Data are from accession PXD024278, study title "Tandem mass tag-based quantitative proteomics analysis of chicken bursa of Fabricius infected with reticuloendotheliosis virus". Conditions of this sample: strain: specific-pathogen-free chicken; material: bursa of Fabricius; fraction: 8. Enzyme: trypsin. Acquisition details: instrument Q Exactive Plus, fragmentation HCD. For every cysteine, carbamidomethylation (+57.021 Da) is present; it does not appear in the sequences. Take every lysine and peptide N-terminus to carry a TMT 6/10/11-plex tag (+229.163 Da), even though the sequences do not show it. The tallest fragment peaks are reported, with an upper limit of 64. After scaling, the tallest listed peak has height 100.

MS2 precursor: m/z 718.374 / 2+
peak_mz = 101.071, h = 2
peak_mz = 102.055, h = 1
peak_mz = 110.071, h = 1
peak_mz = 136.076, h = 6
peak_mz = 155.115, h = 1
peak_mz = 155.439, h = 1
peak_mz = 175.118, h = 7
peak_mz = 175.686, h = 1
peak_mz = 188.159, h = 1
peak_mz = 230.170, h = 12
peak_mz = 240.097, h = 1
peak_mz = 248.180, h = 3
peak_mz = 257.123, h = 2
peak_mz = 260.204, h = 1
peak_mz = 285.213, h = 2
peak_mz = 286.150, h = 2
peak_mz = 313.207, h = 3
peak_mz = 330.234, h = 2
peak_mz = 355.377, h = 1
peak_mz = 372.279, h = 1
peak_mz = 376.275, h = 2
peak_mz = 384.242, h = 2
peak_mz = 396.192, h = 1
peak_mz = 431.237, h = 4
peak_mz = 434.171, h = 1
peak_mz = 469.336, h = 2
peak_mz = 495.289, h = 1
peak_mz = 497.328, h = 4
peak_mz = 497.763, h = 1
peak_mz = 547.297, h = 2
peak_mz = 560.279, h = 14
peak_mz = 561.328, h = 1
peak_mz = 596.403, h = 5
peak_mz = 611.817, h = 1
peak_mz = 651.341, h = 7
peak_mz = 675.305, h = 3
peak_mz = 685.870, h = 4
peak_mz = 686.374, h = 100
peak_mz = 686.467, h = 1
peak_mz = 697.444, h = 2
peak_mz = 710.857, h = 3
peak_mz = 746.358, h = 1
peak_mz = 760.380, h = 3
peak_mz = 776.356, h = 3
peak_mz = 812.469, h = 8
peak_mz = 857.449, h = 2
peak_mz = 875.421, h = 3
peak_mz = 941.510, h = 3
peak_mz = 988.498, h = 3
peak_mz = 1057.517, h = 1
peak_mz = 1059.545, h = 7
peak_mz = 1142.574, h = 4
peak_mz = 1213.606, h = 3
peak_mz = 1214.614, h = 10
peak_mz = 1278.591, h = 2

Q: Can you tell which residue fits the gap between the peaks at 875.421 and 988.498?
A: Difference 113.077, in line with leucine or isoleucine (L/I) (residue mass 113.084).

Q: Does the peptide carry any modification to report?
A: Yes, namely oxidation on M1.

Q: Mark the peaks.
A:
175.118: y1 +R
431.237: y3 +QQ
560.279: y4 +E
675.305: y5 +D
776.356: y6 +T
875.421: y7 +V
988.498: y8 +L
1059.545: y9 +A
561.328: b3 +M[+15.9949]AL
286.150: y2-NH3
384.242: b2-CH4SO
497.328: b3-CH4SO
697.444: b5-CH4SO
812.469: b6-CH4SO
941.510: b7-CH4SO
686.374: parent-CH4SO^2+
101.071: imm. Q
102.055: imm. E
230.170: cleaved tag

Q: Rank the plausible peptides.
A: M[+15.9949]ALVTDEQQR
Confidence: 99%
Lower-ranked matches: none in contention

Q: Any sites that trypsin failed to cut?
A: None were missed.

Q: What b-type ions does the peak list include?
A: b3.

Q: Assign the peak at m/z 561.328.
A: Ion b3 is the peak at m/z 561.328: the first 3 residues (MAL), charge 1+.

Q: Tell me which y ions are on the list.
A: y1, y3, y4, y5, y6, y7, y8 and y9.